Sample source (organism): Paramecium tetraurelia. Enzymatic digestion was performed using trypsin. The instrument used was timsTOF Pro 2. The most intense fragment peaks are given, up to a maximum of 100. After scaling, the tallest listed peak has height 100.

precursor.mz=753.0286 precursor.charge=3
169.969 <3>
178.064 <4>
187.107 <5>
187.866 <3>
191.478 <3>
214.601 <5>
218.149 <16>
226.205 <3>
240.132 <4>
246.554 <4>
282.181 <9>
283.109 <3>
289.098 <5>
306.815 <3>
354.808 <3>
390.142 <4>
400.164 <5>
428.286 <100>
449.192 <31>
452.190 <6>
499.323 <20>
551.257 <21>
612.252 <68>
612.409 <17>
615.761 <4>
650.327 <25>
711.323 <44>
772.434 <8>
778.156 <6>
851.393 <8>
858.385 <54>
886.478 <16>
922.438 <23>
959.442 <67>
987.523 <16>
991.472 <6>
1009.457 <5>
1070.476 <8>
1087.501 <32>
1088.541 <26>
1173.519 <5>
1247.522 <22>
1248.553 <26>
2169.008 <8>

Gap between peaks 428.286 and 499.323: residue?
Gap of 71.037 observed, consistent with residue mass 71.037 for alanine (A).

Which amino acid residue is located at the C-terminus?
Lysine [K].

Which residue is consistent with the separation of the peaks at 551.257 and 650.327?
Gap: 99.070 | Match: valine (V) | Residue mass: 99.068

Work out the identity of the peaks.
[(218.149, "y2+"), (282.181, "int(LAP)"), (428.286, "y4+"), (452.190, "b4+"), (499.323, "y5+"), (551.257, "b5+"), (612.409, "y6+"), (650.327, "b6+"), (772.434, "y7+"), (851.393, "b8+"), (886.478, "y8+"), (922.438, "b9+"), (987.523, "y9+"), (991.472, "b10-H2O+"), (1009.457, "b10+"), (2169.008, "y20-NH3+")]

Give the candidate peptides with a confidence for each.
ADQHVVSNASC[+57.0215]TTNC[+57.0215]LAPLAK
Reliability: 99%